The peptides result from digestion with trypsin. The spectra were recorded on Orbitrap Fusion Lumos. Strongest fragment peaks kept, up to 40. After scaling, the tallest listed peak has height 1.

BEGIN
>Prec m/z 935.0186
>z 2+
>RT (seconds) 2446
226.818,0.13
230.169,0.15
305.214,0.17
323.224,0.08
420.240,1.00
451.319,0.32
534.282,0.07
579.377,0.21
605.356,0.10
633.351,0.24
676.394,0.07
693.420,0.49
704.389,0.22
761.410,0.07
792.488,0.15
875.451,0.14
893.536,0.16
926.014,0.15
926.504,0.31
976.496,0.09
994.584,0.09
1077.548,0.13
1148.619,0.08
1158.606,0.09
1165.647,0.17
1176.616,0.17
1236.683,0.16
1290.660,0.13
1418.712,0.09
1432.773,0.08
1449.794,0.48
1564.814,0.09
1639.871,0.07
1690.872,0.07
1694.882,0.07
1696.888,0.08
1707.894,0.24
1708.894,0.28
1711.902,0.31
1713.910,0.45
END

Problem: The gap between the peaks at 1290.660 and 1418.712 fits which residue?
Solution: The gap equals 128.052 and corresponds to glutamine (Q), which has a residue mass of 128.059.

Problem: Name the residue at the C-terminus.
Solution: Residue: lysine (K).

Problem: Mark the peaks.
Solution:
* 451.319 = y1
* 579.377 = y2
* 693.420 = y3
* 792.488 = y4
* 893.536 = y5
* 994.584 = y6
* 1165.647 = y8
* 1236.683 = y9
* 1449.794 = y12
* 420.240 = b1
* 534.282 = b3
* 633.351 = b4
* 704.389 = b5
* 761.410 = b6
* 875.451 = b7
* 976.496 = b8
* 1077.548 = b9
* 1176.616 = b10
* 1290.660 = b11
* 1418.712 = b12
* 676.394 = y3-NH3
* 1148.619 = y8-NH3
* 1432.773 = y12-NH3
* 1158.606 = b10-H2O
* 605.356 = a4
* 926.014 = precursor-H2O++
* 926.504 = precursor-NH3++
* 305.214 = tag ion

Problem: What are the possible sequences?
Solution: (tmtpro)-N(deam)GGVAGNTTVNQK(tmtpro) 0.99

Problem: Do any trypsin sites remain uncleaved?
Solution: Missed sites: 0.